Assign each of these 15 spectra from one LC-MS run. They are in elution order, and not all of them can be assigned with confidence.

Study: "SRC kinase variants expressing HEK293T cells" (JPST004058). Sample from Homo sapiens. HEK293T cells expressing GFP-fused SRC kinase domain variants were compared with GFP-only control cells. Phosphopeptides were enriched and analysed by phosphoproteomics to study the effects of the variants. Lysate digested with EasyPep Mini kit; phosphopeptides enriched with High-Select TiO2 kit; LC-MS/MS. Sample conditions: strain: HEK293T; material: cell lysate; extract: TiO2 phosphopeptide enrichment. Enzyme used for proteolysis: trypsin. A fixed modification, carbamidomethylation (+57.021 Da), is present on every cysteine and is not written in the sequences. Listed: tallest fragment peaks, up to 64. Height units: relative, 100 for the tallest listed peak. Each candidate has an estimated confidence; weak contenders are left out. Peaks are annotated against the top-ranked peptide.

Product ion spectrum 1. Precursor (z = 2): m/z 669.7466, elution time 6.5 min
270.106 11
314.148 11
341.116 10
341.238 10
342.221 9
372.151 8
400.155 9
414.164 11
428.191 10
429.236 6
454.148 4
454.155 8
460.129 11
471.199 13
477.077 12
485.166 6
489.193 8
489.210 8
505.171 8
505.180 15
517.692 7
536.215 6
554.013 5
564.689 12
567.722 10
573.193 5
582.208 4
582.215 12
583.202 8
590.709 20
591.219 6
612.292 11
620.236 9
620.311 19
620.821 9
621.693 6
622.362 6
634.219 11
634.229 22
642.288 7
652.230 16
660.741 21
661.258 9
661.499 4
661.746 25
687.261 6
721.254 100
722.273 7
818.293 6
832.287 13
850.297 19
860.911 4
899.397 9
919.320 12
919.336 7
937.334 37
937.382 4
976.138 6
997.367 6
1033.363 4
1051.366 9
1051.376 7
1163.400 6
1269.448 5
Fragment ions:
y3 505.180
y4 634.219
y5 721.254
y6 850.297
y7 937.334
y8 1051.376
y9++ 590.709
y10++ 634.229
b5 489.193
y6-H2O 832.287
y7-H2O 919.320
y8-H2O 1033.363
y9-NH3 1163.400
b3-H2O 270.106
b7-H2O 687.261
parent-H2O++ 660.741
Top hit: ASENSESEY(ph)SR
Conf.: 99%
Intensity explained: 43%
Protein's organism: Homo sapiens
Measured neutral mass: 1337.479 Da

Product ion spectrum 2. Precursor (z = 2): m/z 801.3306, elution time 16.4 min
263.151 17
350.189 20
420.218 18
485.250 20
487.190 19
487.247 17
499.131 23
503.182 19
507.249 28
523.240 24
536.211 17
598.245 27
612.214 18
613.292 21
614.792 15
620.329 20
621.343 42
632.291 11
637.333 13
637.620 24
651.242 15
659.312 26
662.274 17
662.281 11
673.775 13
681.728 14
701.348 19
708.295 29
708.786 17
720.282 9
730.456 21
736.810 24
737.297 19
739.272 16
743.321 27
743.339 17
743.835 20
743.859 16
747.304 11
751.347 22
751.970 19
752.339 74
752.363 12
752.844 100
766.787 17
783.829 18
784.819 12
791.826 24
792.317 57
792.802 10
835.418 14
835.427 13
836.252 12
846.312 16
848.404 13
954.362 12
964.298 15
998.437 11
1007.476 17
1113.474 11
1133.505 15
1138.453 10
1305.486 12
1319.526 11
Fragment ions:
y4 420.218
y5 507.249
y6 620.329
y8 835.427
y10 1007.476
y14++ 708.295
y15++ 736.810
y12-H3PO4 1133.505
y13-NH3++ 651.242
y14-H3PO4++ 659.312
b9-H2O 836.252
b10-H2O 964.298
parent-H3PO4++ 752.339
parent-H2O++ 792.317
parent-NH3++ 792.802
parent-H3PO4++ isotope 752.844
Top hit: EGPSGS(ph)GDSQLSASSR
Conf.: 90%
Not ruled out: EGPS(ph)GSGDSQLSASSR, 10%
These differ only in where the modification sits.
Intensity explained: 36%
Protein's organism: Homo sapiens
Measured neutral mass: 1600.647 Da

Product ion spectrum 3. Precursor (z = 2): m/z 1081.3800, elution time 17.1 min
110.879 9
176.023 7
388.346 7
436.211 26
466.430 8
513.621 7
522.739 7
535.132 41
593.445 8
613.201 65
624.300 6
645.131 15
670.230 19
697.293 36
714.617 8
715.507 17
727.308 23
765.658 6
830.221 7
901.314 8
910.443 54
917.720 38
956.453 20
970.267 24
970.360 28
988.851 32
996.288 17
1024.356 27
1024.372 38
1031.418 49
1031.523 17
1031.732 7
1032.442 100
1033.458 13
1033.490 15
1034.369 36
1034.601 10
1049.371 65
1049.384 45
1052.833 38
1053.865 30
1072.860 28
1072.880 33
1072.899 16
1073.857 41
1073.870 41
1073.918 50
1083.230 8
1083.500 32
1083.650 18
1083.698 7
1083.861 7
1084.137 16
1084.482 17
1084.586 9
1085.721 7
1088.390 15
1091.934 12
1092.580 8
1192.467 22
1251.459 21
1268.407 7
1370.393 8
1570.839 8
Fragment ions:
y4 436.211
y6 697.293
y10 1192.467
y17++ 1024.356
b6 613.201
b7 670.230
b9 970.267
parent-CH4SO++ 1049.371
parent-NH3++ 1072.860
Top hit: GGHMDDGGY(ph)SM(ox)NFNM(ox)SSSR
Conf.: 90%
Intensity explained: 21%
Measured neutral mass: 2160.745 Da

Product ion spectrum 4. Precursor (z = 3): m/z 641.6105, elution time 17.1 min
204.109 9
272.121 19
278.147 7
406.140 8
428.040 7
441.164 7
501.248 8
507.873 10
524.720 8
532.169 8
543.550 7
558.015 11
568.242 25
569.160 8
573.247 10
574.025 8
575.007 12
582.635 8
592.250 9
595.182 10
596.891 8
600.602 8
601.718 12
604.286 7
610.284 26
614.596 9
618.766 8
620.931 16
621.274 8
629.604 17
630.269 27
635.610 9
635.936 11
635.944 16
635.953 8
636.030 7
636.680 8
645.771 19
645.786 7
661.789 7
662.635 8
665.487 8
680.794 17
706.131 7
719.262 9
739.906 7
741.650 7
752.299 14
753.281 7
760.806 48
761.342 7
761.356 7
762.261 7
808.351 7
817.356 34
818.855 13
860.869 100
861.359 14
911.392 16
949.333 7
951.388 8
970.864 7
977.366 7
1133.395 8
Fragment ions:
y5 762.261
y8++ 524.720
y9++ 568.242
y12++ 680.794
y13++ 760.806
y14++ 817.356
y15++ 860.869
y16++ 911.392
y13-NH3++ 752.299
y14-H2O++ 808.351
b3-H2O 272.121
parent-H2O+++ 635.610
parent-NH3+++ 635.936
parent-H2O+++ isotope 635.944
Top hit: TTSLCAGPSASKNEY(ph)EK
Conf.: 99%
Intensity explained: 41%
Protein's organism: Homo sapiens
Measured neutral mass: 1921.810 Da

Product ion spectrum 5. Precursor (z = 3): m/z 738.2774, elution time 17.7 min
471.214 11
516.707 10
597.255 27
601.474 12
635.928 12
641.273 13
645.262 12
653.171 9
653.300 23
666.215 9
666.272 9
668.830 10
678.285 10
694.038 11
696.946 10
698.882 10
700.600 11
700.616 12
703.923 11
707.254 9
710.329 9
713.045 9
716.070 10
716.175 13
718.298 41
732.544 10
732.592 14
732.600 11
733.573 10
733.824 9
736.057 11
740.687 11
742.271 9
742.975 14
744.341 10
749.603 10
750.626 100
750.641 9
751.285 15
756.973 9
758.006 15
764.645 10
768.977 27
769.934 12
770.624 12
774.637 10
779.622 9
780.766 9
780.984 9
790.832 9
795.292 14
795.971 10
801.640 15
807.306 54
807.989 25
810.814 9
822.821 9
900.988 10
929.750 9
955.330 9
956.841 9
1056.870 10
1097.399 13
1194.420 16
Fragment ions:
y5 653.300
b8 1194.420
b11++ 780.766
b14++ 955.330
parent-NH3+++ 732.600
Top hit: NY(ph)EYCRLDGQT(ph)PHDER
Conf.: 25%
Not ruled out: NY(ph)EY(ph)CRLDGQTPHDER, 20%; NYEY(ph)CRLDGQT(ph)PHDER, 15%; anything else, 40%
These differ only in where the modification sits.
Measured neutral mass: 2211.810 Da

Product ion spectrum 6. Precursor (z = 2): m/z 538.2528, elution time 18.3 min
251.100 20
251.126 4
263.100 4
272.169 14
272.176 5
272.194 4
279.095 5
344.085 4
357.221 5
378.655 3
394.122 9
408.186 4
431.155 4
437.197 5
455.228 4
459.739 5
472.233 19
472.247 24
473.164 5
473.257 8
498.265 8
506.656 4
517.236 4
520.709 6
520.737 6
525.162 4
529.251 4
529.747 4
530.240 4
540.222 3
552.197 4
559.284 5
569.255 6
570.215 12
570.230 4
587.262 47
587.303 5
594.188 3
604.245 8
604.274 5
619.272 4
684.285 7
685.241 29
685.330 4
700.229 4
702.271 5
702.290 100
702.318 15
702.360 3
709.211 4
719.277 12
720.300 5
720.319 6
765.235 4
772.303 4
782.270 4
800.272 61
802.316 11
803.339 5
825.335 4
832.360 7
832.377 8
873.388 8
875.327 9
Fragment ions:
y4 604.245
y5 719.277
y6 832.360
b3 357.221
b4 472.247
b5 559.284
b6 802.316
b4-NH3 455.228
parent-H2O++ 529.251
parent-NH3++ 529.747
Top hit: SRLDSY(ph)VR
Conf.: 90%
Intensity explained: 13%
Protein's organism: Homo sapiens
Measured neutral mass: 1074.491 Da

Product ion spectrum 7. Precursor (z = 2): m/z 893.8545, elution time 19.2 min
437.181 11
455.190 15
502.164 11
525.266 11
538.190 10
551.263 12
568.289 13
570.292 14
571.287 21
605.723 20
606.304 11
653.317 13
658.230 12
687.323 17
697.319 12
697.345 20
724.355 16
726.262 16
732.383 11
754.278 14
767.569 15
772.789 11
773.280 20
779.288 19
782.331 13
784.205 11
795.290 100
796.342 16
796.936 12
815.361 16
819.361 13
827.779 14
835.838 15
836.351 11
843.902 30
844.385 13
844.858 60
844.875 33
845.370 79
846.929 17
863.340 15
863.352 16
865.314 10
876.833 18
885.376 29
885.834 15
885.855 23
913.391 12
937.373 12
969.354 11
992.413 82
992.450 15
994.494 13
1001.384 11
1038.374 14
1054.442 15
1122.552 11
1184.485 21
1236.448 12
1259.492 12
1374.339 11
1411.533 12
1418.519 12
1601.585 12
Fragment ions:
y5 551.263
y10 992.413
y15++ 773.280
b5 538.190
b8 795.290
b13 1236.448
b8-H3PO4 697.319
parent-H3PO4++ 844.858
Top hit: AGLES(ph)GAEPGDGDSDTTK
Conf.: 60%
Not ruled out: anything else, 40%
Measured neutral mass: 1785.694 Da

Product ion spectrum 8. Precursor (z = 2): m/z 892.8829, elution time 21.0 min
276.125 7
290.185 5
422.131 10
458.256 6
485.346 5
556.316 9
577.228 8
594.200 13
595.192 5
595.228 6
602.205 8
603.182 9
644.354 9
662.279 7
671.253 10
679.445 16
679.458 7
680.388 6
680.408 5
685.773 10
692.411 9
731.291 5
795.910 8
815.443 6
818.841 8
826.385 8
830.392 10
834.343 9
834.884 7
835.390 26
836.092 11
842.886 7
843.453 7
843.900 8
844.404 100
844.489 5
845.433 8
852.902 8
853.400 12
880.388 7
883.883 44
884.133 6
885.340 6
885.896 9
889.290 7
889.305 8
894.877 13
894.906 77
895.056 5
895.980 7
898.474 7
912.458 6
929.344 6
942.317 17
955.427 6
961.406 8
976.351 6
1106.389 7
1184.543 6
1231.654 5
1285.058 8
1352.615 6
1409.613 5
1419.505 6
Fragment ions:
y6 942.317
b6 680.388
b7 843.453
parent-H3PO4++ 843.900
parent-H2O++ 883.883
Top hit: RPIQGQYPY(ph)PYS(ph)R
Conf.: 30%
Not ruled out: RPIQGQYPY(ph)PY(ph)SR, 15%; RPIQGQYPYPY(ph)S(ph)R, 10%; anything else, 45%
These differ only in where the modification sits.
Measured neutral mass: 1783.751 Da

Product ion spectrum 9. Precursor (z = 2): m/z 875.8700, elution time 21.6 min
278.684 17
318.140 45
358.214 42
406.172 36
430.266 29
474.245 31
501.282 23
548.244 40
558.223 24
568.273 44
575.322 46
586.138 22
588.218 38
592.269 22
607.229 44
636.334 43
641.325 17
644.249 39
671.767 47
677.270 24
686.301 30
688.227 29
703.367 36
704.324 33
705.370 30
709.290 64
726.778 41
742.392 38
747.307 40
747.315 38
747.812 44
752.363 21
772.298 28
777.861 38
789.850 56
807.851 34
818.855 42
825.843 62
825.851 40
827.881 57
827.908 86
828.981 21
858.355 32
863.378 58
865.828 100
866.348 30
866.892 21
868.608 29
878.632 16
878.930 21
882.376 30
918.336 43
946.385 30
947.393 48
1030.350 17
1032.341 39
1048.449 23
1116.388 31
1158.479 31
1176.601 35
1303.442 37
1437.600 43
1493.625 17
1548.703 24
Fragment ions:
y4 430.266
y7 703.367
y8 946.385
y13 1493.625
y13++ 747.315
y10-H2O 1158.479
b5-NH3 558.223
b8-H2O 1030.350
b11-H2O 1303.442
y13++ isotope 747.812
Top hit: EQGPYETY(ph)EGSPVSK
Conf.: 90%
Intensity explained: 13%
Protein's organism: Homo sapiens
Measured neutral mass: 1749.725 Da

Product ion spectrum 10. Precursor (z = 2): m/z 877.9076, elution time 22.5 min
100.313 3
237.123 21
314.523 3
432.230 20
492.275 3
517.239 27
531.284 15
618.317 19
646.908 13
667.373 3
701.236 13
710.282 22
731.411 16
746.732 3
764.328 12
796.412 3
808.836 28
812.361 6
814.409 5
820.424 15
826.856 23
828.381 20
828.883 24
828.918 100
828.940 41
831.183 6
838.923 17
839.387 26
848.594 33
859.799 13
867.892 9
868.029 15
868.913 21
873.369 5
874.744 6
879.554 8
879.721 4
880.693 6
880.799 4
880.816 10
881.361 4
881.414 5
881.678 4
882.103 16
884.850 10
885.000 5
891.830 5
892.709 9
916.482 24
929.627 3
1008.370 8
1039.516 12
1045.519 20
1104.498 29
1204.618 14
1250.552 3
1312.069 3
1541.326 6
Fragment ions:
y4 531.284
y5 618.317
y8 916.482
y9 1045.519
b6 710.282
y14-H2O++ 812.361
b10-H3PO4 1039.516
parent-H3PO4++ 828.918
Top hit: LRSADS(ph)ENALSVQER
Conf.: 60%
Not ruled out: LRS(ph)ADSENALSVQER, 30%
These differ only in where the modification sits.
Protein's organism: Homo sapiens
Measured neutral mass: 1753.801 Da

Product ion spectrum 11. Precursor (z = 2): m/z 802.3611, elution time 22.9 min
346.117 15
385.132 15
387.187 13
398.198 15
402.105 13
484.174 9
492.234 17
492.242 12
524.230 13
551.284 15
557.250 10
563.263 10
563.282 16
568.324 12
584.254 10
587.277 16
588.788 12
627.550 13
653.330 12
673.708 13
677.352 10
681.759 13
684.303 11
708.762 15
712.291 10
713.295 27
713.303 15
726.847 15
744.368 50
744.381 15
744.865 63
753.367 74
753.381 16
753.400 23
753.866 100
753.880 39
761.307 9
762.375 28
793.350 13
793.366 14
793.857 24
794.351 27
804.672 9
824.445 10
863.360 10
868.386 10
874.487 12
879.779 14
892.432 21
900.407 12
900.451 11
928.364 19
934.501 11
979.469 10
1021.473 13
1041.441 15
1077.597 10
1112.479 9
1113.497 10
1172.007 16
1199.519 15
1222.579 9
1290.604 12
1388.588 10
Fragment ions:
y4 492.234
y5 563.263
y8 892.432
y9 1021.473
y12 1388.588
b4 484.174
b6 712.291
b8 928.364
b9 1041.441
b10 1112.479
b11 1199.519
y3-H2O 387.187
y12-H3PO4 1290.604
b11-H3PO4++ 551.284
parent-H3PO4++ 753.367
parent-H2O++ 793.350
parent-NH3++ 793.857
parent-H3PO4++ isotope 753.866
Top hit: KSS(ph)TVESEIASEEK
Conf.: 45%
Not ruled out: KSST(ph)VESEIASEEK, 45%; KS(ph)STVESEIASEEK, 5%
These differ only in where the modification sits.
Protein's organism: Homo sapiens
Measured neutral mass: 1602.708 Da

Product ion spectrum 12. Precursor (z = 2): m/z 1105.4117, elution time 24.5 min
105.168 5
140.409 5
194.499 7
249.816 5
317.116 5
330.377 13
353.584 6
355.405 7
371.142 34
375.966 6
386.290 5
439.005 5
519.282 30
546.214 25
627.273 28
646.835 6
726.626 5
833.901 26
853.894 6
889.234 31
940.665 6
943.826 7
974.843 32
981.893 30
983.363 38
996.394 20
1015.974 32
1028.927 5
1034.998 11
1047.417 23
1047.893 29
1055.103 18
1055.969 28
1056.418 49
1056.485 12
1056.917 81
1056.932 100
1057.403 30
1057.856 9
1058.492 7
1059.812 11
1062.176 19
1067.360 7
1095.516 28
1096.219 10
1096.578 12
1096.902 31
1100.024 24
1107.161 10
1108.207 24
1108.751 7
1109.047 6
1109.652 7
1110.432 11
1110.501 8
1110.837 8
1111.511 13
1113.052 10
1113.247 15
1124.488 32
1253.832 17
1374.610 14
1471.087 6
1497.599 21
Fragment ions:
y4 519.282
y9 1124.488
y10++ 627.273
y12 1497.599
y16++ 983.363
b5 546.214
y16-NH3++ 974.843
parent-H3PO4++ 1056.418
parent-NH3++ 1096.902
parent-H3PO4++ isotope 1056.917
Top hit: MLGEDS(ph)DEEEEMDTSERK
Conf.: 90%
Intensity explained: 31%
Protein's organism: Homo sapiens
Measured neutral mass: 2208.809 Da

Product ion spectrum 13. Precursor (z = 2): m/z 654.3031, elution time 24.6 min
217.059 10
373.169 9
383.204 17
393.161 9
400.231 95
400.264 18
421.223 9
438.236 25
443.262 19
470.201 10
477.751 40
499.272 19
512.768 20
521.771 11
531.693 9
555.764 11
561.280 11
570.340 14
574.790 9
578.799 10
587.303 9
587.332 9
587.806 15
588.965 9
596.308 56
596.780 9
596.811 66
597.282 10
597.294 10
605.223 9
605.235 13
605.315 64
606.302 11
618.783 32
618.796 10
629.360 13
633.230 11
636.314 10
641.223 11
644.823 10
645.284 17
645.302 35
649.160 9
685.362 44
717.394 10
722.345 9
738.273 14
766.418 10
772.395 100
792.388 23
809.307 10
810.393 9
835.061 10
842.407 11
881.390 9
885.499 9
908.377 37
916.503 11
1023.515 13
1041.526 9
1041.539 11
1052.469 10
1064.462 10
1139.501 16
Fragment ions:
y3 400.231
y5 570.340
y6 685.362
y7 772.395
y9 1052.469
y10 1139.501
y11++ 618.783
b7 738.273
b8 809.307
b9 908.377
y3-NH3 383.204
y9-H3PO4++ 477.751
y10-H3PO4 1041.526
b5-H3PO4 438.236
b6-H2O 605.235
b9-H3PO4 810.393
parent-H3PO4++ 605.315
parent-H2O++ 645.302
int(SDAV) 373.169
Top hit: APSS(ph)LSDAVPQR
Conf.: 85%
Not ruled out: APS(ph)SLSDAVPQR, 15%
These differ only in where the modification sits.
Intensity explained: 49%
Protein's organism: Homo sapiens
Measured neutral mass: 1306.592 Da

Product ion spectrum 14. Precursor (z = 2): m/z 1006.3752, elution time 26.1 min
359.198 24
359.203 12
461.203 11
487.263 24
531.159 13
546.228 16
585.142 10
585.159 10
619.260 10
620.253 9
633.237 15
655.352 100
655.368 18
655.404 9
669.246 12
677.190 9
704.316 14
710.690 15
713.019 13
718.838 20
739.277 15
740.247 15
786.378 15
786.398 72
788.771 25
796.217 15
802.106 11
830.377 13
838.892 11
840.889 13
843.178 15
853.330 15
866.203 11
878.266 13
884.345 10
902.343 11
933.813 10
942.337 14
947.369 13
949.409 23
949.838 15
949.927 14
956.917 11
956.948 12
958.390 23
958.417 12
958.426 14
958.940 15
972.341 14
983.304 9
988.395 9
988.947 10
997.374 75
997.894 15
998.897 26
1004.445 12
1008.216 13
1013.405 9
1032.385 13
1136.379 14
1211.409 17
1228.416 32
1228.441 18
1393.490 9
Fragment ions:
y4 633.237
y6 853.330
y10 1393.490
b6 619.260
parent-H2O++ 997.374
Top hit: HHEGGTPY(ph)AEYGGWY(ph)K
Conf.: 30%
Not ruled out: HHEGGTPY(ph)AEY(ph)GGWYK, 25%; anything else, 45%
These differ only in where the modification sits.
Measured neutral mass: 2010.736 Da

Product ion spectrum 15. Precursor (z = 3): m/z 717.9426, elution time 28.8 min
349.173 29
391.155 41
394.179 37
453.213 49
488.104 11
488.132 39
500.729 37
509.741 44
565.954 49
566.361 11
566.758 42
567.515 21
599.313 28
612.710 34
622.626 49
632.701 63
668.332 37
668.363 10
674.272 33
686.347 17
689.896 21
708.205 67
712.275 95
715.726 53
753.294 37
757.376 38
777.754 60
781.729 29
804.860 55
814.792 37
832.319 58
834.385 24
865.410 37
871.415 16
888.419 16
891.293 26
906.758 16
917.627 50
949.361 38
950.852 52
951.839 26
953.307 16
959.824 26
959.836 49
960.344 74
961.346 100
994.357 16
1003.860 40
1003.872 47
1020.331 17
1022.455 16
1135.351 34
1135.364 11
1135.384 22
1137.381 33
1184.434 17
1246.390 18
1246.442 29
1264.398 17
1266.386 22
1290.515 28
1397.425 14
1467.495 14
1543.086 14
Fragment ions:
y3 349.173
y5 599.313
y6 686.347
y7 757.376
y8 888.419
y10++ 566.758
b5 891.293
b6 1020.331
b7 1135.351
b8 1264.398
b8++ 632.701
b14++ 959.836
y6-H2O 668.332
y8-NH3 871.415
y9-NH3++ 500.729
b8-H2O 1246.390
b14-H2O++ 950.852
b15-H2O++ 994.357
parent-NH3+++ 712.275
int(SHLD) 453.213
int(Y(ph)ED) 488.104
b14++ isotope 960.344
Top hit: Y(ph)RTFY(ph)EDEMASHLDSK
Conf.: 98%
Intensity explained: 35%
Protein's organism: Homo sapiens
Measured neutral mass: 2150.806 Da